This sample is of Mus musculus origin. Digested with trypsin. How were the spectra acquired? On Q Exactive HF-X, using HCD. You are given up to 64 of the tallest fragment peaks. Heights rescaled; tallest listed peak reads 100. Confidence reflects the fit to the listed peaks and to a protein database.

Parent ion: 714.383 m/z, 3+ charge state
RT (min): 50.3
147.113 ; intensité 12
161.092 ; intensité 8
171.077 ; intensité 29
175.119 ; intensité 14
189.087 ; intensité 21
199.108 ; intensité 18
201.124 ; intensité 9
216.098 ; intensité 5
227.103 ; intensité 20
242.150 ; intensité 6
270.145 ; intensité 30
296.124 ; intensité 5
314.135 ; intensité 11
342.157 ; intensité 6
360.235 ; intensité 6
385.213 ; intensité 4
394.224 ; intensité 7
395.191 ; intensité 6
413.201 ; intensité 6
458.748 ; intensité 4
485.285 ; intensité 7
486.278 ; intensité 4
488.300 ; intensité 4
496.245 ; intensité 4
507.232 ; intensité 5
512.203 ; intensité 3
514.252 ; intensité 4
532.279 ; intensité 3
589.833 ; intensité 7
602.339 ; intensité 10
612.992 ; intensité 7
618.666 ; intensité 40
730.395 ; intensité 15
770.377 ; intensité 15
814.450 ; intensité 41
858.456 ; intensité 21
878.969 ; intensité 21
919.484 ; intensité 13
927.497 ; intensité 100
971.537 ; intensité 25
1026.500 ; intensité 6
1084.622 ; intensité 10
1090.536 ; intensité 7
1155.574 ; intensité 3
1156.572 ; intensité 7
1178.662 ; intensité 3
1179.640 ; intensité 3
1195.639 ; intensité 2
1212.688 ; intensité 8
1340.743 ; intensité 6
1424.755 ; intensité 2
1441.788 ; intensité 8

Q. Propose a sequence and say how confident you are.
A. STVPESVTQQILQQNQGRK
Est. probability: 0.99

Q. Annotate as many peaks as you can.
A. 147.11 = y1; 161.09 = a2; 171.08 = b2-18; 189.09 = b2; 199.11 = int PE-28; 201.12 = int TV; 227.10 = int PE; 242.15 = int QI; 270.15 = b3-18; 296.12 = int PES-18; 314.14 = int PES; 360.24 = y3; 385.21 = b4; 413.20 = int VPES; 486.28 = y8^2; 488.30 = y4; 496.25 = b5-18; 514.25 = b5; 602.34 = y5; 618.67 = y16^3; 730.40 = y6; 814.45 = y14^2; 858.46 = y7; 878.97 = y15^2; 927.50 = y16^2; 971.54 = y8; 1084.62 = y9; 1212.69 = y10; 1340.74 = y11; 1424.76 = y12-17; 1441.79 = y12